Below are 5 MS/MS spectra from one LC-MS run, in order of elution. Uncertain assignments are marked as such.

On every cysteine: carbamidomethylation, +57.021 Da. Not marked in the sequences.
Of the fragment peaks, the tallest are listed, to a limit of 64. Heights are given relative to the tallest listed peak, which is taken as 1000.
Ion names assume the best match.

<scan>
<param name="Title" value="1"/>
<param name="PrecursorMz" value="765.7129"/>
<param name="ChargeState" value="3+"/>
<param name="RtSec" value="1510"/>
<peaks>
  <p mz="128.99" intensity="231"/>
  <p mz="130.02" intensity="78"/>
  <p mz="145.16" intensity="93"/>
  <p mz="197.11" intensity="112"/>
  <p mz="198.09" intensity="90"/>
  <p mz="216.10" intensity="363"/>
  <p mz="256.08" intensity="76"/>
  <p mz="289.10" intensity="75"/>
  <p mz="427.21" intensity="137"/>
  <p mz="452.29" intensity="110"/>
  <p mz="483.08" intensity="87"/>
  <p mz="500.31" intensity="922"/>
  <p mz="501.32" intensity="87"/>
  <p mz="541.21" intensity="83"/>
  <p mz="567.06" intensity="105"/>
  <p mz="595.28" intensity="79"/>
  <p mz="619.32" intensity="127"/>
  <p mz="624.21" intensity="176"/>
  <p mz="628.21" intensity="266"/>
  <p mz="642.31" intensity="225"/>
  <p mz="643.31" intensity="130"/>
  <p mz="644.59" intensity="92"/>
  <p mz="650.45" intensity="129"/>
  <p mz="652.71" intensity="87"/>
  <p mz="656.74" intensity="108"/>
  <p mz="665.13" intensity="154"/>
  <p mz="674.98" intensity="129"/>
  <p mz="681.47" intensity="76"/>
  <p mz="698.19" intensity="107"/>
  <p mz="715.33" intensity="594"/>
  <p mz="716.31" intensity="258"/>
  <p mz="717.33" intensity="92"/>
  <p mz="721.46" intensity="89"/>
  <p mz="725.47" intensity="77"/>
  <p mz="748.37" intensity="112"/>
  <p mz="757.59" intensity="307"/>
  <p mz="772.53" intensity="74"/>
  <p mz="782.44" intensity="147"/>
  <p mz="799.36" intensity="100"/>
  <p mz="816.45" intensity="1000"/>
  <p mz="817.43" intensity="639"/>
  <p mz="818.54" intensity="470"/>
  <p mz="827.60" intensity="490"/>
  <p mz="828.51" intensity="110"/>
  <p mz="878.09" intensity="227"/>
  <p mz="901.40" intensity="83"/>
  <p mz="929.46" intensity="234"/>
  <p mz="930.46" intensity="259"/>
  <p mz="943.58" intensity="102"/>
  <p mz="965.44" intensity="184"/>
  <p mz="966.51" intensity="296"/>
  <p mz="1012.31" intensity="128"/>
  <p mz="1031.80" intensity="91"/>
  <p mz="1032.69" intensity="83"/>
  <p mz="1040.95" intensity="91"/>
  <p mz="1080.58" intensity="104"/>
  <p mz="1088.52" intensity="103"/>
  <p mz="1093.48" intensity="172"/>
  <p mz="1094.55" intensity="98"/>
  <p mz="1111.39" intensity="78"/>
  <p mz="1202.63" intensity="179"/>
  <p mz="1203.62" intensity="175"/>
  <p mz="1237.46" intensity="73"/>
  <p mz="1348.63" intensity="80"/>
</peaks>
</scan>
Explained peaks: 289.10: y2 +NR | 145.16: y2(2+) | 500.31: y4 +PN | 628.21: y5 +Q | 715.33: y6 +S | 816.45: y7 +T | 929.46: y8 +L | 1202.63: y11 +N(+0.98)GT | 827.60: y15(2+) | 878.09: y16(2+) +T | 1040.95: y19(2+) +PVE | 216.10: b2 +SK | 541.21: b5 +PVE | 642.31: b6 +T | 965.44: b9 +PPE | 1093.48: b10 +Q | 799.36: y7-17 | 1348.63: b13-18 | 674.98: b13-18(2+) | 721.46: y13-18(2+) or b7-18 | 501.32: y4 13C | 716.31: y6 13C | 817.43: y7 13C | 1094.55: b10 13C
Interpretation: SKPVETPPEQN(+0.98)GTLTSQPNNR
Estimated probability: 90%
Molecular formula: C95H155N29O37
Theoretical neutral mass: 2294.1139 Da
Protein: Synaptosomal-associated protein 29 (SNAP29, O95721)
Location: 125-145
Organism: Homo sapiens

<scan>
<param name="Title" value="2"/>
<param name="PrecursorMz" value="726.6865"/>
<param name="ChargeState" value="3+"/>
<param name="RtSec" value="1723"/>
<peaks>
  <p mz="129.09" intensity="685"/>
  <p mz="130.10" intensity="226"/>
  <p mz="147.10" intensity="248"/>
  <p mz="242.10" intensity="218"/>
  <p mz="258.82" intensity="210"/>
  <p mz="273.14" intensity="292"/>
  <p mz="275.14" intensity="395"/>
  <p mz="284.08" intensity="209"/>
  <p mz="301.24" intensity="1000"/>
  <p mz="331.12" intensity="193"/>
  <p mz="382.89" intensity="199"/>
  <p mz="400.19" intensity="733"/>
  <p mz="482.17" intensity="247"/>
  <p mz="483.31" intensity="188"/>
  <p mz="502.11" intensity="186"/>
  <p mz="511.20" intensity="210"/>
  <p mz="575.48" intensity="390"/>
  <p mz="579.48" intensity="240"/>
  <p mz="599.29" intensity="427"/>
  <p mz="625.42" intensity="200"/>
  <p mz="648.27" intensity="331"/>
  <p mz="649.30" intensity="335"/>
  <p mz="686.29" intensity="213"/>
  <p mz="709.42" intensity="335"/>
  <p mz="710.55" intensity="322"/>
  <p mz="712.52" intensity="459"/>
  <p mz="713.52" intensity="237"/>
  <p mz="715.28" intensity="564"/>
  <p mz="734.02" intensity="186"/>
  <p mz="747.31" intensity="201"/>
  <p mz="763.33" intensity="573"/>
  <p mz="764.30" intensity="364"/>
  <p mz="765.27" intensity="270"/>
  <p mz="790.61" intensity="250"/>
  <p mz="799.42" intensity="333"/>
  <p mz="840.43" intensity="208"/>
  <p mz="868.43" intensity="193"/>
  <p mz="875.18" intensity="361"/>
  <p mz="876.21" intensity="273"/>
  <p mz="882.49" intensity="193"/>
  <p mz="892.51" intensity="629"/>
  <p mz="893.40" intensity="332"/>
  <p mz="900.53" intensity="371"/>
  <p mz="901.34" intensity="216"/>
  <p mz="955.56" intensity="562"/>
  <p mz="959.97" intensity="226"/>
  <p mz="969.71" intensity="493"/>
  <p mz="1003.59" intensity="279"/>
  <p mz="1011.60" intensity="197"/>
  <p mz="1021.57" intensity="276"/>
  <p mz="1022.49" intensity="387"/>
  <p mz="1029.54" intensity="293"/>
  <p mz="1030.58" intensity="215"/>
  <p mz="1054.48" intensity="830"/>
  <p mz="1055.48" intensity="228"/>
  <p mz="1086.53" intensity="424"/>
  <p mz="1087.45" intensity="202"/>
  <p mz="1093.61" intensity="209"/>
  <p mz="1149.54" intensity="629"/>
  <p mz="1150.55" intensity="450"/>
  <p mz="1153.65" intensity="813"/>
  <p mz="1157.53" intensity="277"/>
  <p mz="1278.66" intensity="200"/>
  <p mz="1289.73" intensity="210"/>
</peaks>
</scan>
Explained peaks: 147.10: y1 +K | 275.14: y2 +K | 648.27: y6 | 763.33: y7 +N(+0.98) | 892.51: y8 +E | 511.20: y9(2+) +E | 1149.54: y11 +GA | 575.48: y11(2+) | 1278.66: y12 +E | 734.02: y14(2+) +ST | 790.61: y15(2+) +L | 242.10: b2 +KL | 599.29: b5 +EEV | 712.52: b6 +L | 799.42: b7 +S | 400.19: b7(2+) | 900.53: b8 +T | 1029.54: b9 +E | 1086.53: b10 +G | 1157.53: b11 +A | 579.48: b11(2+) | 129.09: y1-18 | 959.97: y18-18(2+) | 482.17: b4-18 | 882.49: b8-18 | 1011.60: b9-18 | 713.52: b6 13C | 764.30: y7 13C | 893.40: y8 13C | 901.34: b8 13C | 1030.58: b9 13C | 1087.45: b10 13C | 1150.55: y11 13C
Interpretation: KLEEVLSTEGAEEN(+0.98)GNSDKK
Estimated probability: 80%
Could also be: KLEEVLSTEGAEENGN(+0.98)SDKK (15%)
The site of the modification is ambiguous.
Protein: Protein phosphatase 1G (PPM1G, O15355)
Location: 521-540
Organism: Homo sapiens

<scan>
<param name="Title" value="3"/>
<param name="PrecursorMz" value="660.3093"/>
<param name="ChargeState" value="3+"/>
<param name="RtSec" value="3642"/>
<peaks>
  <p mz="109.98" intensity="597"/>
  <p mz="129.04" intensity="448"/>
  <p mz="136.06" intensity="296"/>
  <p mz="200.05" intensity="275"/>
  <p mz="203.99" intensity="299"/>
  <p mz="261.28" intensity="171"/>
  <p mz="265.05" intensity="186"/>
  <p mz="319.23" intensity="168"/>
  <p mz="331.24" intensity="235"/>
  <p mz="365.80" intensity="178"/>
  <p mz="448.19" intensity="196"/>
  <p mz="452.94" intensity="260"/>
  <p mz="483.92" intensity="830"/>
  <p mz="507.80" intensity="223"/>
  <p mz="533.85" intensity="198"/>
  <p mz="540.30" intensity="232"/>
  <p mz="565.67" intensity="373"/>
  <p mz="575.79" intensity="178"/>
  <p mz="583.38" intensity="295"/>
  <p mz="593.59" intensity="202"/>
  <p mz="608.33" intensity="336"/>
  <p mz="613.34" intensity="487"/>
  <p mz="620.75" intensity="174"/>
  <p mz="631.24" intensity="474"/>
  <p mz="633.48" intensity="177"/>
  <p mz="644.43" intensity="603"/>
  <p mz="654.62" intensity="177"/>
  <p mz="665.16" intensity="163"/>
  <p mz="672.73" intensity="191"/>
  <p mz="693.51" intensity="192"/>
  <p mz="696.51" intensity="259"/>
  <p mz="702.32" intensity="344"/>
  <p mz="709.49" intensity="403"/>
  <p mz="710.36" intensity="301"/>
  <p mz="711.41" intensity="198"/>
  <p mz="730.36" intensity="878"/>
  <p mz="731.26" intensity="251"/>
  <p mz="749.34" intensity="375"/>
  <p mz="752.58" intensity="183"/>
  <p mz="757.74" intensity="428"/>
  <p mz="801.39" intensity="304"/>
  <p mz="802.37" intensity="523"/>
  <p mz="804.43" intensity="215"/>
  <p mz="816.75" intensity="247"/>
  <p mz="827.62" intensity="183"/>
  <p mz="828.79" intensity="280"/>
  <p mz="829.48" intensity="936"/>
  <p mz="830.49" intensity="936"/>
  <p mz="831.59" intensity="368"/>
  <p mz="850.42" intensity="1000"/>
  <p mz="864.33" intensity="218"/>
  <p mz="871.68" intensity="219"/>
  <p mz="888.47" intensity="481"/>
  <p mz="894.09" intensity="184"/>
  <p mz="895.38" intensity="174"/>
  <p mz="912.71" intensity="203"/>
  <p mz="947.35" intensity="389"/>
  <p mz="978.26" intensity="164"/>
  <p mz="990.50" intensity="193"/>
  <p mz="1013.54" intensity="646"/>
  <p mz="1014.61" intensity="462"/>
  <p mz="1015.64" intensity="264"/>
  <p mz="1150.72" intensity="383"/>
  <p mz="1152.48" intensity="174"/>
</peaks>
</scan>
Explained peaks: 319.23: y3 +DGK | 448.19: y4 +E | 749.34: y7 +GML | 850.42: y8 +T | 1013.54: y9 +Y | 575.79: y10(2+) +H | 631.24: b5 | 730.36: b6 +V | 365.80: b6(2+) | 829.48: b7 +V | 483.92: b8(2+) +H | 565.67: b9(2+) +Y | 644.43: b11(2+) +TG | 888.47: b15(2+) | 129.04: y1-18 | 654.62: p-18(3+) | 109.98: H immonium | 136.06: Y immonium | 731.26: b6 13C | 1014.61: y9 13C
Interpretation: (+27.99)-RGQTCVVHYTGMLEDGK
Estimated probability: 75%
Could also be: anything else (25%)

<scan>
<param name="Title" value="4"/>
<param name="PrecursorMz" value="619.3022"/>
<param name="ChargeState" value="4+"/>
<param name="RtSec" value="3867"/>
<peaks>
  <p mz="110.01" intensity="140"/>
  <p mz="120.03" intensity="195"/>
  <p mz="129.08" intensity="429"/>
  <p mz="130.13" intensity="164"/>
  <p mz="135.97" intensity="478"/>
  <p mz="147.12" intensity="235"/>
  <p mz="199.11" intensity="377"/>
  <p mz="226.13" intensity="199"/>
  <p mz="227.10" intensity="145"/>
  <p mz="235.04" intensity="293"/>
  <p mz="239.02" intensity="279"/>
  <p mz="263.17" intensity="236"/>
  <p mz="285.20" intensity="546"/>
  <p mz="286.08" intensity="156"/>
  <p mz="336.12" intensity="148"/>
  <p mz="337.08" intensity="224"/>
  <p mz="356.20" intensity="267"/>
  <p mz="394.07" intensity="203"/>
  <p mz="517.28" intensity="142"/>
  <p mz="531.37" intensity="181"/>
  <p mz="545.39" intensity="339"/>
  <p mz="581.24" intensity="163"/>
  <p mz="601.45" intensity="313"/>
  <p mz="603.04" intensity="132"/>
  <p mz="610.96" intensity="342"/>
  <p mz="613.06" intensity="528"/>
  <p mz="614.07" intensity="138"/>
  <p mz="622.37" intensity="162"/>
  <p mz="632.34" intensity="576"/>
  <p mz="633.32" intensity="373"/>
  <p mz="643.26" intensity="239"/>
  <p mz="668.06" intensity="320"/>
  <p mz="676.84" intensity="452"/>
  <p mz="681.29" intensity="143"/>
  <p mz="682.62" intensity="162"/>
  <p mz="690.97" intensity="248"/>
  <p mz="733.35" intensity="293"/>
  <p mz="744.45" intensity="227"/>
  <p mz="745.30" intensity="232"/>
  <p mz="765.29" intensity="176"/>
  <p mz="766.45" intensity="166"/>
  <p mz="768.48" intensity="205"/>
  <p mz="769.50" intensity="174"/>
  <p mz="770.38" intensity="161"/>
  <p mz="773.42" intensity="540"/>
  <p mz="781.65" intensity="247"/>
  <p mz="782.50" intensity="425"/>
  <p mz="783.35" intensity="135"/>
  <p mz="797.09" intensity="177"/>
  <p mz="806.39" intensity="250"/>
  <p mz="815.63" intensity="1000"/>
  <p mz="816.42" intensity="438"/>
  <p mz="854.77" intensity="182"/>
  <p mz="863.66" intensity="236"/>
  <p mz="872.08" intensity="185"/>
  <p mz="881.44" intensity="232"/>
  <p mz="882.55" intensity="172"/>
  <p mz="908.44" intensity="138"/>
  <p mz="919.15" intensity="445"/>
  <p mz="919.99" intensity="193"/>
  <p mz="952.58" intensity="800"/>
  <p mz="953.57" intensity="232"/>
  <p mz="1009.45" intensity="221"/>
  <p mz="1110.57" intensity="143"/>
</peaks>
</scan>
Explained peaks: 147.12: y1 +K | 517.28: y4 +EIK | 632.34: y5 +D | 1009.45: y8 +DYV | 1110.57: y9 +T | 919.15: y15(2+) | 613.06: y15(3+) | 733.35: b13(2+) | 129.08: y1-18 | 226.13: b2-18 | 110.01: H immonium | 135.97: Y immonium
Interpretation: ENGVTHPIDYHTTDYVDEIKK
Estimated probability: 90%
Molecular formula: C109H164N28O38
Theoretical neutral mass: 2473.1761 Da

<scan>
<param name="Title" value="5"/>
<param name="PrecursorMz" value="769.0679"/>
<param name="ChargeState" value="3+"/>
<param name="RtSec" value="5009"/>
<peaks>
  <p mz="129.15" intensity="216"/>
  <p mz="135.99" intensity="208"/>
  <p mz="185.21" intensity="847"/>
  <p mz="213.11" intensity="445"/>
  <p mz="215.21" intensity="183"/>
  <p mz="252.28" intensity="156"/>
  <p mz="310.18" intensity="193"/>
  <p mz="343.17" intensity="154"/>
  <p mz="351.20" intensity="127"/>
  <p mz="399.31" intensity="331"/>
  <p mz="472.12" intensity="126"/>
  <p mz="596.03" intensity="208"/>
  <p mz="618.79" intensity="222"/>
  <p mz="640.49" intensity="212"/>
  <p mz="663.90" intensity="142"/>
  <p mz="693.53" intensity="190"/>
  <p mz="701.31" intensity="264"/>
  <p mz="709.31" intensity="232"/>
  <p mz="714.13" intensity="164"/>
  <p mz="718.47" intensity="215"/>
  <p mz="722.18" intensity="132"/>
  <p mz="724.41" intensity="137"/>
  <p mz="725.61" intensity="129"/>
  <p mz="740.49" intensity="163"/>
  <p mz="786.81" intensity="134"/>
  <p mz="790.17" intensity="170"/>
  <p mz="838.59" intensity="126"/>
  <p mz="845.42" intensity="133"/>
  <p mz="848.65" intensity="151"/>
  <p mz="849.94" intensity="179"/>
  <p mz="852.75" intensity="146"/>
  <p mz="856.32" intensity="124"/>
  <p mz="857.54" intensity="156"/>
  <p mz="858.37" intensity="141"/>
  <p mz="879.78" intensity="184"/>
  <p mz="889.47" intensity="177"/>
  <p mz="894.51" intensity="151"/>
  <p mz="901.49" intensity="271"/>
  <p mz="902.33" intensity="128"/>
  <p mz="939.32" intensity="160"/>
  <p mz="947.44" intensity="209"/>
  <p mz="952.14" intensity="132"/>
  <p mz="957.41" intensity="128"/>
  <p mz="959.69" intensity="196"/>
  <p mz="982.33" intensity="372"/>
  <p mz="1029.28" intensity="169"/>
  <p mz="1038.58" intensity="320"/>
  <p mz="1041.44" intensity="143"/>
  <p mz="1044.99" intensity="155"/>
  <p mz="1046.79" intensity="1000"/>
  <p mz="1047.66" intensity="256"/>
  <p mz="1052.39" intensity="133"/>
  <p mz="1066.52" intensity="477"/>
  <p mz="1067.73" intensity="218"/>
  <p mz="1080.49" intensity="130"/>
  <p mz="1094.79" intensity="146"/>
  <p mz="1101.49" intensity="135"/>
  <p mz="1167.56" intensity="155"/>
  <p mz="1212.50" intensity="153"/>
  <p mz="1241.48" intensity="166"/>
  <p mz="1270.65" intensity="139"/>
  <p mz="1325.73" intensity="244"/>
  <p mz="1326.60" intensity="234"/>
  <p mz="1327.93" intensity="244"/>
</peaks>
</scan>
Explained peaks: none
Interpretation: none found

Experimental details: Source species: Homo sapiens. Digestion: trypsin. Tandem mass spectra were obtained on Orbitrap Eclipse by means of HCD fragmentation. Fragment masses are of low resolution, good to about 0.5 m/z.